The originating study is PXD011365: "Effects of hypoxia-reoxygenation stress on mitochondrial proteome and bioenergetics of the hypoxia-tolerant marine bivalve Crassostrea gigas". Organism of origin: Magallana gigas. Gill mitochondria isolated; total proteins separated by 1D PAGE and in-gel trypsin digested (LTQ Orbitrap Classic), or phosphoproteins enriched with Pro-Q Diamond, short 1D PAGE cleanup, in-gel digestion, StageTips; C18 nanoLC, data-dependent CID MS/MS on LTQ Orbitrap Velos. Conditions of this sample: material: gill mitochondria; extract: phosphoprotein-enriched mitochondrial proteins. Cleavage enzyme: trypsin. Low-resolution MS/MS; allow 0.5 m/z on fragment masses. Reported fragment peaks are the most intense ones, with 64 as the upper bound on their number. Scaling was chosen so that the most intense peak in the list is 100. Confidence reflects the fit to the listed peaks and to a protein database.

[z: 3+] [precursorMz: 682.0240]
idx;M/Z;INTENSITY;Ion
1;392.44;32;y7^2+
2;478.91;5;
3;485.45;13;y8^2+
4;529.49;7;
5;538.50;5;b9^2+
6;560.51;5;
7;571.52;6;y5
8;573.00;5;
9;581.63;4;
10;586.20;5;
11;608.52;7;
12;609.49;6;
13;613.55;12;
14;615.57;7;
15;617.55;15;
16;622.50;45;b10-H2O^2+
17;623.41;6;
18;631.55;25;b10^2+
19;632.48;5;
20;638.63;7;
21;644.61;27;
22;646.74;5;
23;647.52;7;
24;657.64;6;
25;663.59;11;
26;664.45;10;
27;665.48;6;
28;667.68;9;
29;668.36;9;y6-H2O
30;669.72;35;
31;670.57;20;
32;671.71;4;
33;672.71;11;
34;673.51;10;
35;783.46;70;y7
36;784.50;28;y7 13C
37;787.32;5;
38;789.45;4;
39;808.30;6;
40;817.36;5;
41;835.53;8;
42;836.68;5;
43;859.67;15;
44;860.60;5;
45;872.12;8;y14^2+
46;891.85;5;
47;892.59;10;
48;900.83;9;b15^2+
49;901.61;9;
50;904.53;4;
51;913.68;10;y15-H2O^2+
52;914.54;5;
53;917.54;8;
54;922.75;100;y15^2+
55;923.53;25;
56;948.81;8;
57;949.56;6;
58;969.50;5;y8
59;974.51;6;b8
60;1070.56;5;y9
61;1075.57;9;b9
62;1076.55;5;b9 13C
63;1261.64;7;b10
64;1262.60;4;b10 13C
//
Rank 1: TVTQFHFLTWPDLDVPK [confident, 99%]
Mods: none
Calculated mass: 2043.0466 Da
Bonds covered: 7 of 16
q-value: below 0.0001
Measured neutral mass: 2043.050 Da